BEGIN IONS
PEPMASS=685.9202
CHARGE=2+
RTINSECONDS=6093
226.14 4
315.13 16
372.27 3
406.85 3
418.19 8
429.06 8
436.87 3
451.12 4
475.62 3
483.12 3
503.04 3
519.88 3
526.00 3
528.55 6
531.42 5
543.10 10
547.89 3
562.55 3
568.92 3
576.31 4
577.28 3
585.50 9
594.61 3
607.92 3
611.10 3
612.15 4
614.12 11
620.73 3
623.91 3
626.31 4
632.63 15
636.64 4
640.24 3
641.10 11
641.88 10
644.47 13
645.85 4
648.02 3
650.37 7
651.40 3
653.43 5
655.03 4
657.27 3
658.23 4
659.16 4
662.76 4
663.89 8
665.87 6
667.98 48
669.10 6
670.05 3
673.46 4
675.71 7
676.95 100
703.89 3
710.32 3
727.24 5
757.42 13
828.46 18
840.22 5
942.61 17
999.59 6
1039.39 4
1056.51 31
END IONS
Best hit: (+304.21)-LIILANGGPQA [confident, 99%]
Calculated monoisotopic mass: 1369.8254 Da
Matched intensity: 51%
Protein: Junction plakoglobin (JUP, P14923)
Protein positions: 304-314
Neutral mass: 1369.826 Da
Residues whose order the peaks leave open: P9-A11
Marked peaks: 315.13 is y3 | 418.19 is b1 | 429.06 is y5 | 531.42 is b2 | 543.10 is y6 | 614.12 is y7 | 626.31 is b3-H2O | 644.47 is b3 | 676.95 is prec-H2O++ | 710.32 is y8-NH3 | 727.24 is y8 | 757.42 is b4 | 828.46 is b5 | 942.61 is b6 | 999.59 is b7 | 1056.51 is b8

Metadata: organism=Homo sapiens. Sample details: strain: THP-1; material: cells, anti-FLAG immunoprecipitate; treatment: anti-FLAG pull-down; mixed bait: parental, FLAG-KANSL2, FLAG-KANSL3, FLAG-KAT8. Protease for the digest: trypsin. Spectra were acquired by CID fragmentation; the instrument was Orbitrap Fusion Lumos. Low-resolution MS/MS; allow 0.5 m/z on fragment masses.